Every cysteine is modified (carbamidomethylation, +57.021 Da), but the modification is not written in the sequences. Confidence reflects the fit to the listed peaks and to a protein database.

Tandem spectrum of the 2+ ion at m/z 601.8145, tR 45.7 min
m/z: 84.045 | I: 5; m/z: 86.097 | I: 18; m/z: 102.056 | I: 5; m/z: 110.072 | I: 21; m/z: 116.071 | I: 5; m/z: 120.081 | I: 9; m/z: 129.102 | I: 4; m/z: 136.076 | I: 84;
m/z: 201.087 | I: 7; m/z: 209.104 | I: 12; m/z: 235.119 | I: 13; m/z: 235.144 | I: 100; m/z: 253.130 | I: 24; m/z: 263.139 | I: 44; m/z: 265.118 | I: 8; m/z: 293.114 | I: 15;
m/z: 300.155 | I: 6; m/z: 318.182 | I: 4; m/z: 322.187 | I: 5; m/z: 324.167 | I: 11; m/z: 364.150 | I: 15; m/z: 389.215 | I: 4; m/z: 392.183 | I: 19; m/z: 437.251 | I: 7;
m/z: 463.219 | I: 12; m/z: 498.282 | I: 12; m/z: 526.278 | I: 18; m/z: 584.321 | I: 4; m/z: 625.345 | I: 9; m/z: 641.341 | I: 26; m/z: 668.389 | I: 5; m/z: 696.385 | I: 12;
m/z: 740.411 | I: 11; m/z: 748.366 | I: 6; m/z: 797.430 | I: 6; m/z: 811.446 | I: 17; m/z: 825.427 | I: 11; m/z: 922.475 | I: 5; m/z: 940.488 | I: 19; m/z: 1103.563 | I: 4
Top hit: VYEAVGFIAHP (prob. 99%)
Mods: none
Theoretical neutral mass: 1201.6132 Da
Precursor mass error: +1.1 ppm
Intensity explained: 88%
Cleavages seen: 10 of 10
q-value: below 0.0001
Protein: Tryptophan--tRNA ligase (trpS, Q7NA61)
Residues: 335-345
Neutral mass: 1201.614 Da
Ions assigned: 116.07 y1+, 253.13 y2+, 324.17 y3+, 437.25 y4+, 584.32 y5+, 641.34 y6+, 740.41 y7+, 811.45 y8+, 940.49 y9+, 1103.56 y10+, 263.14 b2+, 392.18 b3+, 463.22 b4+, 235.12 y2-H2O+, 922.48 y9-H2O+, 748.37 b7-H2O+, 235.14 a2+, 201.09 int. EA, 209.10 int. AH, 265.12 int. YE-CO, 293.11 int. YE, 300.16 int. EAV, 318.18 int. GFI, 322.19 int. IAH, 364.15 int. YEA, 389.22 int. GFIA, 84.05 imm E-H2O, 86.10 imm L/I, 102.06 imm E, 110.07 imm H, 120.08 imm F, 136.08 imm Y

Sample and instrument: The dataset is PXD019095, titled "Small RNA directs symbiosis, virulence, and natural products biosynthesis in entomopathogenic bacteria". Sample origin: Photorhabdus laumondii. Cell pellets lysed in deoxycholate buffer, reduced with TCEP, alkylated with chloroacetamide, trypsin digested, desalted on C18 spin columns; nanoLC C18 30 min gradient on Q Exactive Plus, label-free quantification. Digestion protease: trypsin.